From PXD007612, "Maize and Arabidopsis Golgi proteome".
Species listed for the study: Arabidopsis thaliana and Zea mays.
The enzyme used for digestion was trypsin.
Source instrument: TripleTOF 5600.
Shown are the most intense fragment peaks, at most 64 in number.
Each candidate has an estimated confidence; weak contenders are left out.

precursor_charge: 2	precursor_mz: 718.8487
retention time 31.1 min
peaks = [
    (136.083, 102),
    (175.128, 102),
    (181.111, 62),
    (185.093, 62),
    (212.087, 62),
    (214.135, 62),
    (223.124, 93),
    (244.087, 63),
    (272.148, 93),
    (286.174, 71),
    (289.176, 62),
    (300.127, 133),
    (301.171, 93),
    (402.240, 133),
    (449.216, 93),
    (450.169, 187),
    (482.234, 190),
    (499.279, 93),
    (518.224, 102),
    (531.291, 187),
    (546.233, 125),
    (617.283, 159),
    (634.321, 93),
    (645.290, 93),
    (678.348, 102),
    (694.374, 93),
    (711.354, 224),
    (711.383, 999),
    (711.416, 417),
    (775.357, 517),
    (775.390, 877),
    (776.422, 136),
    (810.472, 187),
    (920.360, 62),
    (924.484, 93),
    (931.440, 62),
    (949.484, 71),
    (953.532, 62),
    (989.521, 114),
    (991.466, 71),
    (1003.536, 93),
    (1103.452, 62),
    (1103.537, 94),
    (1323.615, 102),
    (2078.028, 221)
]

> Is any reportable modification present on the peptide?
Yes, as follows: oxidation on M8.

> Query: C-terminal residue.
Arginine, symbol R.

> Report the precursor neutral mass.
1435.683 Da [(m/z − 1.00728) × 2].

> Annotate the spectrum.
175.128 y1, 272.148 y2-NH3, 289.176 y2, 402.240 y3, 449.216 b4, 450.169 int(GYDN), 531.291 y4, 546.233 b5-NH3, 645.290 b6-NH3, 678.348 y5, 711.383 y6-CH4SO, 775.390 y6, 810.472 y7-CH4SO, 1103.537 y9, 1323.615 y11

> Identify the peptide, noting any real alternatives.
LGYDNVPM(ox)EINR (high, 99%)

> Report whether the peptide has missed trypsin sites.
No missed sites.

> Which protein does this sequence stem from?
O-fucosyltransferase family protein (A0A804PCG7, Zea mays), residues 346 to 357 (shared; other genes: 6).